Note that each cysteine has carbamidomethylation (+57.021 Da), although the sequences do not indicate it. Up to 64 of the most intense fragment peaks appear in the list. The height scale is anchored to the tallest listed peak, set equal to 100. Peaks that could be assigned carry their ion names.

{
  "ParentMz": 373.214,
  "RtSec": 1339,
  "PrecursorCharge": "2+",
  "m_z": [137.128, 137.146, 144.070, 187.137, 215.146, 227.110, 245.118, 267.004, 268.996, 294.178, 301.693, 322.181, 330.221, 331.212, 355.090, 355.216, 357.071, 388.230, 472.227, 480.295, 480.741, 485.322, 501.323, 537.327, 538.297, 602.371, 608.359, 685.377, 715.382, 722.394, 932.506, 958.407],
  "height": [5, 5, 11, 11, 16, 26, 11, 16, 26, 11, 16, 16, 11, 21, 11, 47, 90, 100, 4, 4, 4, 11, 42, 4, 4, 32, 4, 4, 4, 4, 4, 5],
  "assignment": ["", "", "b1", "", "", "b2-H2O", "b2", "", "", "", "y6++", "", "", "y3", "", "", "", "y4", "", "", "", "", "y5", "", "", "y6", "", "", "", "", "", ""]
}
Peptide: (ac)-TTLGGVR
Conf.: firm, 99%
PTMs: acetylation on the N-terminus
Molecular formula: C31H56N10O11
Calculated mass: 744.4130 Da
Matched intensity: 44%
Cleavages seen: 4 of 6
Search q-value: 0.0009
From protein: Cysteine proteinase inhibitor (LOC101497262, A0A1S3EHI2)
Residues: 2-8
Organism: Cicer arietinum
Neutral mass: 744.413 Da
Residues whose order the peaks leave open: G5-R7

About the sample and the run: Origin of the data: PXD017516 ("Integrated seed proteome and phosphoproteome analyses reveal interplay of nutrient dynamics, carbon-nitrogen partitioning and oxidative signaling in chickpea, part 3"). Material from Cicer arietinum was analysed. Experimental condition: material: seed; extract: TiO2 phosphopeptide enrichment. The protease used was trypsin. Instrument = TripleTOF 6600.